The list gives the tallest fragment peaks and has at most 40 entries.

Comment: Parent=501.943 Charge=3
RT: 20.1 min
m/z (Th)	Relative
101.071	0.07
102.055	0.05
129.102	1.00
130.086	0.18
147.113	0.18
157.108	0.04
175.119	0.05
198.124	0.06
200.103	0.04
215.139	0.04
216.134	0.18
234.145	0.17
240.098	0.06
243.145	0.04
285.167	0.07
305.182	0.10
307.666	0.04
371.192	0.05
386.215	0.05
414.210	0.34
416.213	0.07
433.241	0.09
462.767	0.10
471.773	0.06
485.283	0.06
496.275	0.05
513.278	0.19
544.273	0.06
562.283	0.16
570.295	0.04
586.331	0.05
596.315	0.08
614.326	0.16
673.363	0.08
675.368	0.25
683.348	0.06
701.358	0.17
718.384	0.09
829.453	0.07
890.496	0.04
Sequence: RQEVTSKLEQASK (confidence 0.99)
Modifications: none
Share of listed intensity explained: 91%
Measured neutral mass: 1502.807 Da
Order not shown by the fragments: R1-Q2
Matched peaks: 147.113 [y1] | 234.145 [y2] | 305.182 [y3] | 433.241 [y4] | 562.283 [y5] | 675.368 [y6] | 890.496 [y8] | 496.275 [y9^2] | 285.167 [b2] | 414.210 [b3] | 513.278 [b4] | 614.326 [b5] | 307.666 [b5^2] | 701.358 [b6] | 829.453 [b7] | 471.773 [b8^2] | 129.102 [y1-H2O] | 130.086 [y1-NH3] | 216.134 [y2-H2O] | 416.213 [y4-NH3] | 544.273 [y5-H2O] | 596.315 [b5-H2O] | 683.348 [b6-H2O] | 462.767 [b8-H2O^2] | 386.215 [a3] | 485.283 [a4] | 586.331 [a5] | 673.363 [a6] | 200.103 [internal QA] | 371.192 [internal LEQ] | 101.071 [Q immonium] | 102.055 [E immonium]

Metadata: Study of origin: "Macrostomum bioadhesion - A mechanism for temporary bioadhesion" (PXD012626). Source species: Macrostomum lignano. Recorded for this sample: strain: DV1. Proteins were digested with trypsin. The fragmentation method was HCD, and the measurements were made on Q Exactive.